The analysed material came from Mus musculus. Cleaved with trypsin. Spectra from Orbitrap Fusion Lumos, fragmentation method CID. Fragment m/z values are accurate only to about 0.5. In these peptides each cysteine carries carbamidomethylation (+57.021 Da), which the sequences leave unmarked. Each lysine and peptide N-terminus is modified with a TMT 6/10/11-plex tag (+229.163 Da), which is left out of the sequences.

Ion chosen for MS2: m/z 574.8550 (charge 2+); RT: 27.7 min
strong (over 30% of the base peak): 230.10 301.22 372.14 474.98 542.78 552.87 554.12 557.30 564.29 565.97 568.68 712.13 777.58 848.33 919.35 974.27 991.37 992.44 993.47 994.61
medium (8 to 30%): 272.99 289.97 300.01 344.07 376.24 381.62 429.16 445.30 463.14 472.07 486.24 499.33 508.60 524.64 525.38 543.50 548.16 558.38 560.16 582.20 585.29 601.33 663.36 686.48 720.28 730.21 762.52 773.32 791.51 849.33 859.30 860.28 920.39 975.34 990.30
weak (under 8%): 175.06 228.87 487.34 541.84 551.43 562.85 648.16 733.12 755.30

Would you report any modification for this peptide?
No modification to report.

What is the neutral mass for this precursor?
That works out to 1147.695 Da: (m/z − 1.00728) × 2.

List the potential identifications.
AAGGVTSK
Certainty: 0.99
Not ruled out: none

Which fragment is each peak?
  376.24 y1
  463.14 y2
  564.29 y3
  663.36 y4
  720.28 y5
  777.58 y6
  848.33 y7
  301.22 b1
  372.14 b2
  429.16 b3
  486.24 b4
  585.29 b5
  686.48 b6
  773.32 b7
  445.30 y2-18
  755.30 b7-18
  272.99 a1
  344.07 a2
  565.97 precursor-18^2
  487.34 b4 isotope
  849.33 y7 isotope

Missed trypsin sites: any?
Missed cleavages: none.

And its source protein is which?
Triokinase/FMN cyclase (Tkfc, Q8VC30), residues 365 to 372.